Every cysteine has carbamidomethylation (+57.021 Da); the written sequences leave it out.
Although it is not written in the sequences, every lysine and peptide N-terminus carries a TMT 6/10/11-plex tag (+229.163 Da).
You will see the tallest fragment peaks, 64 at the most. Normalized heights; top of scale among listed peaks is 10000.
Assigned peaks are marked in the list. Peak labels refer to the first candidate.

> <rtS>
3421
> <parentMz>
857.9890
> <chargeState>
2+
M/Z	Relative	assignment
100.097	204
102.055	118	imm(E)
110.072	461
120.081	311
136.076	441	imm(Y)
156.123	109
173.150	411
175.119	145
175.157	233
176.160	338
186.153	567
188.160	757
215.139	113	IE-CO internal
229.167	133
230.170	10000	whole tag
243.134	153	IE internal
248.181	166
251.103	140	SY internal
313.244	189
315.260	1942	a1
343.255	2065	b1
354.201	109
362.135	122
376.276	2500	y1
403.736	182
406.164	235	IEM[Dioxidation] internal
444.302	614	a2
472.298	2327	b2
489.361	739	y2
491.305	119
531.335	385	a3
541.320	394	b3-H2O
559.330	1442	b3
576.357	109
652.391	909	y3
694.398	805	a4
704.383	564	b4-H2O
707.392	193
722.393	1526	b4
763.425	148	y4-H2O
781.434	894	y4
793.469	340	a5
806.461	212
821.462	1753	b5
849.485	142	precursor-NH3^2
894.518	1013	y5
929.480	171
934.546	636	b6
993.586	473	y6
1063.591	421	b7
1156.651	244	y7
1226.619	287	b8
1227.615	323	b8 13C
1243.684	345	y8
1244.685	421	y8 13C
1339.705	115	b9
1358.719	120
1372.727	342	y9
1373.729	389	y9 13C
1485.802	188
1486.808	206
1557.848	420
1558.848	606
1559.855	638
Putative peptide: IESYVIEM[Dioxidation]LK [90%]
Modified residues: dioxidation on M8
Molecular formula: C72[13C]8H133N13[15N]2O23S
Monoisotopic mass: 1713.9629 Da
Mass error: +0.3 ppm
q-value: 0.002
Source protein: Titin (Ttn, A2ASS6)
Residues: 15804-15813
Neutral mass: 1713.963 Da

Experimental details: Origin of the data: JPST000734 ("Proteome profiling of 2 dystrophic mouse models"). The origin of the sample is Mus musculus. Recorded for this sample: strain: C57BL/6 background; material: tibialis anterior muscle; health: mixed: healthy and Duchenne muscular dystrophy models; time: 16 weeks of age; multiplexed genotypes: wild type, mdx, mdx52 (3 mice each); fraction: IEF fraction 49. Proteolytic enzyme: trypsin. Instrument: Q Exactive, HCD.